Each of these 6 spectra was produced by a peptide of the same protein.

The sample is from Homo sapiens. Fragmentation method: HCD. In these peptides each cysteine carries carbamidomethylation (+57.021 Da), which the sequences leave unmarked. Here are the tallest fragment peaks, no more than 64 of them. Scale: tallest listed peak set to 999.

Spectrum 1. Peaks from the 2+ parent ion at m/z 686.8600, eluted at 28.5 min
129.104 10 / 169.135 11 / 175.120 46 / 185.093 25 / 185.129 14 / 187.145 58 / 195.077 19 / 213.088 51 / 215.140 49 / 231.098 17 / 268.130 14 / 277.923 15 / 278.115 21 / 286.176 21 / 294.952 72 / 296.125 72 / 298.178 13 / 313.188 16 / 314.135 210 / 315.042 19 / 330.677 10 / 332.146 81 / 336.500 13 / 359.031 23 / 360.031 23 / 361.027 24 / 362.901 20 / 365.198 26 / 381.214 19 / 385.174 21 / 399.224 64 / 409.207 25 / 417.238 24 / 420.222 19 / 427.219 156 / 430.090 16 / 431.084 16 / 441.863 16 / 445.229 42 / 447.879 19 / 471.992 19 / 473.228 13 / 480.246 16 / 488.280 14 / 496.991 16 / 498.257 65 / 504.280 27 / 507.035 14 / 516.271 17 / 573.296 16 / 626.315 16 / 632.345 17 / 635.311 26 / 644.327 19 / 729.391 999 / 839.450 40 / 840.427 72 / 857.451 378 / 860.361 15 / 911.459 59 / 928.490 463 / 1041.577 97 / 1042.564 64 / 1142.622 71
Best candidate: ETTLAQPQSLER
How sure: 99%
Peak identities: 175.120 (y(1)); 185.129 (internal LA); 187.145 (internal TL-CO); 213.088 (b(2)-H2O); 215.140 (internal TL); 231.098 (b(2)); 286.176 (internal TLA); 313.188 (internal LAQ); 314.135 (b(3)-H2O); 332.146 (b(3)); 365.198 (y(6) 2+); 417.238 (a(4)); 420.222 (y(7)-H2O 2+); 427.219 (b(4)-H2O); 445.229 (b(4)); 498.257 (b(5)-H2O); 504.280 (y(4)); 516.271 (b(5)); 626.315 (b(6)-H2O); 632.345 (y(5)); 644.327 (b(6)); 729.391 (y(6)); 839.450 (y(7)-H2O); 840.427 (y(7)-NH3); 857.451 (y(7)); 911.459 (y(8)-NH3); 928.490 (y(8)); 1041.577 (y(9)); 1142.622 (y(10))

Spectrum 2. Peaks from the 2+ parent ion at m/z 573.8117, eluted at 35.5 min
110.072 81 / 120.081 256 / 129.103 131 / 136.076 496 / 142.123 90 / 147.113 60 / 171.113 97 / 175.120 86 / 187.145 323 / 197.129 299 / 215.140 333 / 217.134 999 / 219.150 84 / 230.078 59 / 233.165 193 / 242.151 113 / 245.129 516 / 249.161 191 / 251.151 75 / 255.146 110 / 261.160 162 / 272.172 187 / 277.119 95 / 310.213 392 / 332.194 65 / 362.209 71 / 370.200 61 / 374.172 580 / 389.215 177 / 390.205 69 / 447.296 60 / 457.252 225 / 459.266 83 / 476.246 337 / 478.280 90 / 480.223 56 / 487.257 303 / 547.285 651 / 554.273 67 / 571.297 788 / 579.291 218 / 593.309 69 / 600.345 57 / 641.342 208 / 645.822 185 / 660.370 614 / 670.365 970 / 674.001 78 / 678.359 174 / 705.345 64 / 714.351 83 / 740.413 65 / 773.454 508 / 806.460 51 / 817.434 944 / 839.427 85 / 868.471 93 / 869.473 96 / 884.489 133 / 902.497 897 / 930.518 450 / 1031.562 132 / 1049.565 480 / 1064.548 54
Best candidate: PFELLASGGQK
How sure: 99%
Peak identities: 120.081 (imm. F); 129.103 (y(1)-H2O); 147.113 (y(1)); 217.134 (a(2)); 245.129 (b(2)); 277.119 (internal FE); 332.194 (y(3)); 374.172 (b(3)); 389.215 (y(4)); 390.205 (internal FEL); 476.246 (y(5)); 487.257 (b(4)); 547.285 (y(6)); 600.345 (b(5)); 660.370 (y(7)); 773.454 (y(8)); 884.489 (y(9)-H2O); 902.497 (y(9)); 1031.562 (y(10)-H2O); 1049.565 (y(10))

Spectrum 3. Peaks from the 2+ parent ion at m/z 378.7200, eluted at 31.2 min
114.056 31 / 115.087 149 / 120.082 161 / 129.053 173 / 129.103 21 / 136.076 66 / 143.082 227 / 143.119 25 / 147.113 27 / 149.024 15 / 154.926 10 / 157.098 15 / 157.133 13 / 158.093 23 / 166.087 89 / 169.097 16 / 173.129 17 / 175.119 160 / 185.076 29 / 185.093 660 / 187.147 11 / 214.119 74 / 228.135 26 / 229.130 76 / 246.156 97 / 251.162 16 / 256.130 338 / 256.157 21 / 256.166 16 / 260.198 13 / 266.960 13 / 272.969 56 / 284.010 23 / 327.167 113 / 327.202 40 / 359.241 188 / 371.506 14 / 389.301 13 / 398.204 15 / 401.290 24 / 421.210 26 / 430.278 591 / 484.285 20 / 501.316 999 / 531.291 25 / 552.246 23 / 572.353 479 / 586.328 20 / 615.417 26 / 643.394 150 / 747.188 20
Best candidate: [Acetyl]-AAAAALAR
How sure: 90%
Peak identities: 114.056 (b(1)); 115.087 (internal AA-CO); 143.082 (internal AA); 157.098 (a(2)); 158.093 (y(1)-NH3); 175.119 (y(1)); 185.093 (b(2)); 214.119 (internal AAA); 228.135 (a(3)); 229.130 (y(2)-NH3); 246.156 (y(2)); 251.162 (y(5) 2+); 256.130 (b(3)); 256.166 (internal AAL); 327.167 (b(4)); 327.202 (internal AAAL); 359.241 (y(3)); 398.204 (b(5)); 430.278 (y(4)); 484.285 (y(5)-NH3); 501.316 (y(5)); 572.353 (y(6)); 643.394 (y(7))

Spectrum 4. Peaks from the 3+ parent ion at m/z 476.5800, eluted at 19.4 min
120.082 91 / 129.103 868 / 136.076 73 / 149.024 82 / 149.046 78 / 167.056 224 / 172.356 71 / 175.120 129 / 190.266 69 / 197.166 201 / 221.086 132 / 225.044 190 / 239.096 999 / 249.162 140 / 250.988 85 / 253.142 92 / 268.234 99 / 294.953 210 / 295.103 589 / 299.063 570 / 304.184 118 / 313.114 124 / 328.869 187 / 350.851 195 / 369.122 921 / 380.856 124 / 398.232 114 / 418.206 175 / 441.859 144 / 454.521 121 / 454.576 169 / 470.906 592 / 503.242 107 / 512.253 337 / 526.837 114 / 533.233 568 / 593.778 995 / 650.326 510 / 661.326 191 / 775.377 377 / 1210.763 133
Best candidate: KIYTFNKDQDR
How sure: 99%
Peak identities: 120.082 (imm. F); 136.076 (imm. Y); 175.120 (y(1)); 418.206 (y(3)); 470.906 (parent-NH3 3+); 503.242 (y(8)-H2O 2+); 512.253 (y(8) 2+); 533.233 (y(4)); 593.778 (y(9) 2+); 650.326 (y(10) 2+); 661.326 (y(5)); 775.377 (y(6))

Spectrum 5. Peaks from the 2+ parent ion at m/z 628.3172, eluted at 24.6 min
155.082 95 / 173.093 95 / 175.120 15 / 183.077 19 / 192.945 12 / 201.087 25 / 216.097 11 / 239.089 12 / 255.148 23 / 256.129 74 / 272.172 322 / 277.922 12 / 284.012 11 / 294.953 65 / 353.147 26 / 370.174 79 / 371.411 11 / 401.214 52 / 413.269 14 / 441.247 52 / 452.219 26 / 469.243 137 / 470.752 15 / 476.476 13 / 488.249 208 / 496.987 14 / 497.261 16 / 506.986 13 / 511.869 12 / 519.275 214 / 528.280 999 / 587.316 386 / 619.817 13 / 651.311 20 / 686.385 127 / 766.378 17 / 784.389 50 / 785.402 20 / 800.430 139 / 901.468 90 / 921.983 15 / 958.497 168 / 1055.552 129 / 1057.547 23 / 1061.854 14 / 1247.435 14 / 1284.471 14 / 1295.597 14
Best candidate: EAPGTNVVSEPR
How sure: 99%
Peak identities: 155.082 (internal PG); 173.093 (a(2)); 175.120 (y(1)); 183.077 (b(2)-H2O); 201.087 (b(2)); 216.097 (internal TN); 255.148 (y(2)-NH3); 256.129 (internal PGT); 272.172 (y(2)); 370.174 (internal PGTN); 401.214 (y(3)); 469.243 (internal PGTNV); 470.752 (y(9)-H2O 2+); 488.249 (y(4)); 519.275 (y(10)-H2O 2+); 528.280 (y(10) 2+); 587.316 (y(5)); 651.311 (b(7)-H2O); 686.385 (y(6)); 800.430 (y(7)); 901.468 (y(8)); 958.497 (y(9)); 1055.552 (y(10))

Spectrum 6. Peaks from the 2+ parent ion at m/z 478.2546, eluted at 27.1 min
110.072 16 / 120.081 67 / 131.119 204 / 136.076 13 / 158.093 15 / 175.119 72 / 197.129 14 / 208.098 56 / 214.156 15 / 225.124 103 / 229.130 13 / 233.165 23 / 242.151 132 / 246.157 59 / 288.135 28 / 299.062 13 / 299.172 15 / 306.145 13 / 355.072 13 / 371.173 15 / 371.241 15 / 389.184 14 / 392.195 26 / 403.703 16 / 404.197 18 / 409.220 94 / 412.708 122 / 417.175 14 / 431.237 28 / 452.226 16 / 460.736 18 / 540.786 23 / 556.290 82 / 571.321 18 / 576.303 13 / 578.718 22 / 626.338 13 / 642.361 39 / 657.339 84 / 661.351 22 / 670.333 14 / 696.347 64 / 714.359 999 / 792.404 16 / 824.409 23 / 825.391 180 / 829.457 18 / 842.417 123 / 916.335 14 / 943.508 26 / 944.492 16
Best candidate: LQGTFYAR
How sure: 99%
Peak identities: 120.081 (imm. F); 136.076 (imm. Y); 158.093 (y(1)-NH3); 175.119 (y(1)); 214.156 (a(2)); 225.124 (b(2)-NH3); 229.130 (y(2)-NH3); 242.151 (b(2)); 246.157 (y(2)); 288.135 (internal GTF-H2O); 299.172 (b(3)); 306.145 (internal GTF); 392.195 (y(3)-NH3); 409.220 (y(3)); 412.708 (y(7)-H2O 2+); 556.290 (y(4)); 657.339 (y(5)); 696.347 (y(6)-H2O); 714.359 (y(6)); 824.409 (y(7)-H2O); 825.391 (y(7)-NH3); 842.417 (y(7))

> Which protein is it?
UBX domain-containing protein 6 (UBXN6, Q9BZV1).

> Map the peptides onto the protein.
AAAAALAR (55-62), EAPGTNVVSEPR (98-109), KIYTFNKDQDR (160-170), ETTLAQPQSLER (244-255), LQGTFYAR (349-356), PFELLASGGQK (376-386).

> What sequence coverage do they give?
Residues covered: 62; residues in the protein: 441; coverage: 14%.